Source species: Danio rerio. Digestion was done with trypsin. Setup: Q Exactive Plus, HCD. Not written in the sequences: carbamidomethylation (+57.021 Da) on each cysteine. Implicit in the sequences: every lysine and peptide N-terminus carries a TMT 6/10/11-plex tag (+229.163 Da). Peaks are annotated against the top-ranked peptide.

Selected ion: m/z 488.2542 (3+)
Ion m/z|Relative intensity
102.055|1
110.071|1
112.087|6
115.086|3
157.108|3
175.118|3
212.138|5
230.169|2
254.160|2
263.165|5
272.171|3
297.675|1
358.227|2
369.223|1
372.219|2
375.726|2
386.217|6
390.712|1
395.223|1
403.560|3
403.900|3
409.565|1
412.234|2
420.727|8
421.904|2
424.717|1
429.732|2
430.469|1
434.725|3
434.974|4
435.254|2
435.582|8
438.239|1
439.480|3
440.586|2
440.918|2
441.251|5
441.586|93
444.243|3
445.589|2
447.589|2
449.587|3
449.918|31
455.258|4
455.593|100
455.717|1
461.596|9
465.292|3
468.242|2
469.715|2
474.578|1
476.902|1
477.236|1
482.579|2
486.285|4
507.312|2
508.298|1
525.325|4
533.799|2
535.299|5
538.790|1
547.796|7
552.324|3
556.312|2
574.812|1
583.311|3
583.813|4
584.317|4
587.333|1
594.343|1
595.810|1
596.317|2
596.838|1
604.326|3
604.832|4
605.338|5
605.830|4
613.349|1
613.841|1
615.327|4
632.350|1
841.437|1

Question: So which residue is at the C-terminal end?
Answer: Arginine (R).

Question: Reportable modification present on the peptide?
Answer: Yes, it bears phosphorylation on S5.

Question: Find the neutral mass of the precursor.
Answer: 1461.741 Da, where the mass equals 3 times (m/z − 1.00728).

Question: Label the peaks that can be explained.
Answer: y1 +R (175.118) | y2 +P (272.171) | y4 +PR (525.325) | y4++ (263.165) | y6++ +RS[Phospho] (424.717) | b1 +Q (358.227) | b2 +Q (486.285) | b3 +E (615.327) | b4++ +R (386.217) | b5++ +S[Phospho] (469.715) | y1-H2O (157.108) | y2-H2O (254.160) | y4-H2O (507.312) | y4-NH3 (508.298) | y5-H3PO4 (594.343) | y5-H3PO4++ (297.675) | y6-H3PO4++ (375.726) | b5-H3PO4++ (420.727) | a3 (587.333) | precursor-H3PO4+++ (455.593) | precursor-NH3+++ (482.579) | imm(E) (102.055) | imm(R-NH3) (112.087) | tag ion (230.169)

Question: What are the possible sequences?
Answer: QQERS[Phospho]PRPR
Reliability: 0.99

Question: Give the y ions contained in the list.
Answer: y1, y2, y4 and y6.

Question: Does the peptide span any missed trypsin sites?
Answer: Missed cleavages: 1; C-terminal to R4.